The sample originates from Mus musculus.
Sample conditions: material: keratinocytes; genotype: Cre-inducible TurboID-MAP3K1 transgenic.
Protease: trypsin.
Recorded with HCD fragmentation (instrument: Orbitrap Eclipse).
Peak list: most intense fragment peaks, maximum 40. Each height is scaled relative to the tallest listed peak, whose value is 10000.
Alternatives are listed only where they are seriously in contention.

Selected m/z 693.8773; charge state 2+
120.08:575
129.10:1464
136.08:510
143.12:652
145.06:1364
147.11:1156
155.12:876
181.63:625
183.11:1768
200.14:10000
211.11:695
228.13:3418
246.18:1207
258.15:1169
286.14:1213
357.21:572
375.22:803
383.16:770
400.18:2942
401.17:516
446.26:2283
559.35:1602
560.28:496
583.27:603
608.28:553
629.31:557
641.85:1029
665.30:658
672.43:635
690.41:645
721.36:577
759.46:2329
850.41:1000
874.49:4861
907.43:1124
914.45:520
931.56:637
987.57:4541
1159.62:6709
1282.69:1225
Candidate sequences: {"NLD(cam)LDSIIAEVK": "strong, 90%"}
Modifications: carbamidomethylation on D3; Molecular formula: C60H103N15O22; Calculated monoisotopic mass: 1385.7402 Da; Error: -0.1 ppm; Matched intensity: 75%; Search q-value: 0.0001; Neutral mass: 1385.740 Da; Order not shown by the fragments: N1-L2
Fragment annotation: [(129.10, "y1-H2O"), (147.11, "y1"), (200.14, "a2"), (211.11, "b2-NH3"), (228.13, "b2"), (246.18, "y2"), (258.15, "internal-LD(cam)-CO"), (286.14, "internal-LD(cam)"), (357.21, "y3-H2O"), (375.22, "y3"), (383.16, "b3-NH3"), (400.18, "b3"), (446.26, "y4"), (559.35, "y5"), (672.43, "y6"), (759.46, "y7"), (874.49, "y8"), (987.57, "y9"), (1159.62, "y10")]